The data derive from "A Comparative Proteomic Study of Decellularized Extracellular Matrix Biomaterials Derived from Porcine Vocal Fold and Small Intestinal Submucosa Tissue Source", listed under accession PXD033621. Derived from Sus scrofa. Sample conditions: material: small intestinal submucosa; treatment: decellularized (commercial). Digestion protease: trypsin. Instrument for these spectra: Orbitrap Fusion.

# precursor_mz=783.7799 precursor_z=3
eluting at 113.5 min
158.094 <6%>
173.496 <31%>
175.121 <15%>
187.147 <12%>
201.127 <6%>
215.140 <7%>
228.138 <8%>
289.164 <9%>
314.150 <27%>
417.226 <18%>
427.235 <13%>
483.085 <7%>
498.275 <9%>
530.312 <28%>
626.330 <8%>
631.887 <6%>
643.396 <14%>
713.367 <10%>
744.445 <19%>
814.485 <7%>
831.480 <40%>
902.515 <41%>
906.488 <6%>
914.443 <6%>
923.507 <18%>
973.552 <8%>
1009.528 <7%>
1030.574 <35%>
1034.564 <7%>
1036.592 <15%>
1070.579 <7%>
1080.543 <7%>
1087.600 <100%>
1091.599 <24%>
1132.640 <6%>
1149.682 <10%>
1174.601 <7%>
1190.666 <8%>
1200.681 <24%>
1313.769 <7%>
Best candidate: NAQIAQSPILLLGGAASTLLQNR
Estimated probability: 99%
Modified residues: none
Formula: C102H177N31O32
Calculated monoisotopic mass: 2348.3176 Da
Mass error: +0.1 ppm
Observed mass: 2348.318 Da
Order not shown by the fragments: N1-Q3, P8-I9
Labelled peaks: a2 158.094; y1 175.121; int. TL-28 187.147; int. TL 215.140; int. LGG 228.138; y2 289.164; b3 314.150; y3 417.226; b4 427.235; b5 498.275; y4 530.312; b6 626.330; y5 643.396; b7 713.367; y6 744.445; y7 831.480; y8 902.515; b9-17 906.488; b9 923.507; y9 973.552; y10 1030.574; b10 1036.592; y11-17 1070.579; y11 1087.600; b11-17 1132.640; b11 1149.682; y12 1200.681; y13 1313.769